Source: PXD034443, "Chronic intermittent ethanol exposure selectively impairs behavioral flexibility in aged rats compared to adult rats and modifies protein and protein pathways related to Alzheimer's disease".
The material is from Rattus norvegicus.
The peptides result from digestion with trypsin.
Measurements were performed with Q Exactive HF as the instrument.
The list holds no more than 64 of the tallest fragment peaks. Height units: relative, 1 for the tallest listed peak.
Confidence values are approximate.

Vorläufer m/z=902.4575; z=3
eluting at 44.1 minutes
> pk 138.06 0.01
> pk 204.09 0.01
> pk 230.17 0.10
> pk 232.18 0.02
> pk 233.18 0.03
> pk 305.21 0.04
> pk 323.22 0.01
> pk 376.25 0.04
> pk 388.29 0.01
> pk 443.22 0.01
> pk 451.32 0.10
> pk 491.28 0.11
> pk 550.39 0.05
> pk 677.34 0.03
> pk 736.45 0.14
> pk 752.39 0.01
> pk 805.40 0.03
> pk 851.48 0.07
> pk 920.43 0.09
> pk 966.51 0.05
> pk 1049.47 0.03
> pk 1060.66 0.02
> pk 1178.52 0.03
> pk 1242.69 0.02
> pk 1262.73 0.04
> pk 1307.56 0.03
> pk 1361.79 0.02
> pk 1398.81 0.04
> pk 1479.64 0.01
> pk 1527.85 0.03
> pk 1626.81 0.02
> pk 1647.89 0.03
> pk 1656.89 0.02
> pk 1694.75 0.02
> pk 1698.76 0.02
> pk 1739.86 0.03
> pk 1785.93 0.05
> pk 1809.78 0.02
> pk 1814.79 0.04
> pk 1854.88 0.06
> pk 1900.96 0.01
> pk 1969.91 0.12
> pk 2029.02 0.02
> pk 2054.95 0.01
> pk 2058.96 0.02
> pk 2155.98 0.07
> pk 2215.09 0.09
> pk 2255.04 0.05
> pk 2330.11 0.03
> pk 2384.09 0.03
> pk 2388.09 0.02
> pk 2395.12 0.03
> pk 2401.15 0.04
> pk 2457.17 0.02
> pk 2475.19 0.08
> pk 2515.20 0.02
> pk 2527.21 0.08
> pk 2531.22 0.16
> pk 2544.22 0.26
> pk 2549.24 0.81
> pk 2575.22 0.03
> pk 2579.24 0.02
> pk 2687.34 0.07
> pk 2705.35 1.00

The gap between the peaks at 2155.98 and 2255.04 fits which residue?
The separation is 99.06, consistent with valine (V) at residue mass 99.07.

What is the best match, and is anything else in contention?
[TMTpro]-ADGEQDEEEK[TMTpro]DDGEVK[TMTpro]
Chance of being right: 99%

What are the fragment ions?
| m/z | ion |
|---|---|
| 305.21 | whole tag |
| 376.25 | b1 |
| 451.32 | y1 |
| 491.28 | b2 |
| 550.39 | y2 |
| 677.34 | b4 |
| 736.45 | y4 |
| 805.40 | b5 |
| 851.48 | y5 |
| 920.43 | b6 |
| 966.51 | y6 |
| 1049.47 | b7 |
| 1178.52 | b8 |
| 1307.56 | b9 |
| 1398.81 | y7 |
| 1527.85 | y8 |
| 1656.89 | y9 |
| 1739.86 | b10 |
| 1785.93 | y10 |
| 1854.88 | b11 |
| 1900.96 | y11 |
| 1969.91 | b12 |
| 2029.02 | y12 |
| 2155.98 | b14 |
| 2215.09 | y14 |
| 2255.04 | b15 |
| 2330.11 | y15 |
| 2705.35 | prec |

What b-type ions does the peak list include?
b1, b2, b4, b5, b6, b7, b8, b9, b10, b11, b12, b14 and b15.

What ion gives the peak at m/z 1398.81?
m/z 1398.81 is y7: the last 7 residues (KDDGEVK), charge 1+.